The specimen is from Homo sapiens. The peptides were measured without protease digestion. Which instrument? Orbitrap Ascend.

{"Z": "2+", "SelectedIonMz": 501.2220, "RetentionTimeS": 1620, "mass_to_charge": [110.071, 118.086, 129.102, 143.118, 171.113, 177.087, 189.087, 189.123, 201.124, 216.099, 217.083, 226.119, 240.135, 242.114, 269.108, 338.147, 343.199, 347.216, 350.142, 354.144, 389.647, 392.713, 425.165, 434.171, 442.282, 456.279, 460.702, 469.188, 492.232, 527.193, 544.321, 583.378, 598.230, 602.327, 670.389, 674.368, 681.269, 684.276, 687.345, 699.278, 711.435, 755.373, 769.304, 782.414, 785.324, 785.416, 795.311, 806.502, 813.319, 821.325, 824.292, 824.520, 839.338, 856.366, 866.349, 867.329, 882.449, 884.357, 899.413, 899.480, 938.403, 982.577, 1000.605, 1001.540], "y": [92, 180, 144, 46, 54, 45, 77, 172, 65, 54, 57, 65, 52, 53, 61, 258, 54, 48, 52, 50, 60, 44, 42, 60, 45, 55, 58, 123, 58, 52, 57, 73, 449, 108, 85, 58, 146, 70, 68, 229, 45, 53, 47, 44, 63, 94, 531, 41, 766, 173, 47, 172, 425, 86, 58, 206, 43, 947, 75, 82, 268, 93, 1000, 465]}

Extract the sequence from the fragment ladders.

In neutral form, the 2+ precursor at m/z 501.2220 has a mass of 1000.429 Da.

b ladder, starting at 1.007 for a proton, read from the N-terminus:
b? 338.147: +337.140 = an unassigned stretch
b? 469.188: +131.041 = M
b? 598.230: +129.042 = E
b? 699.278: +101.048 = T
b? 813.319: +114.041 = N
b? 884.357: +71.038 = A
What remains between the final b ion and the whole peptide (MH+, less water)? 99.07 = V

What the steps support is <gap 337.140>METNAV; they leave the rest open.

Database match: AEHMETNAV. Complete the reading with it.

AEH weighs 337.139, for the gap of 337.140.
Its calculated mass is 1000.428 Da, and the precursor gives 1000.429.

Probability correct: 99%
Interpreted peaks: 110.07: Imm-H, 118.09: y(1), 171.11: y(2)-H2O, 189.12: y(2), 216.10: int(TN), 269.11: int(HM), 338.15: b(3), 350.14: b(6) 2+, 434.17: b(8)-NH3 2+, 469.19: b(4), 527.19: int(EHME), 598.23: b(5), 681.27: b(6)-H2O, 699.28: b(6), 785.32: a(7), 795.31: b(7)-H2O, 813.32: b(7), 856.37: a(8), 866.35: b(8)-H2O, 867.33: b(8)-NH3, 884.36: b(8)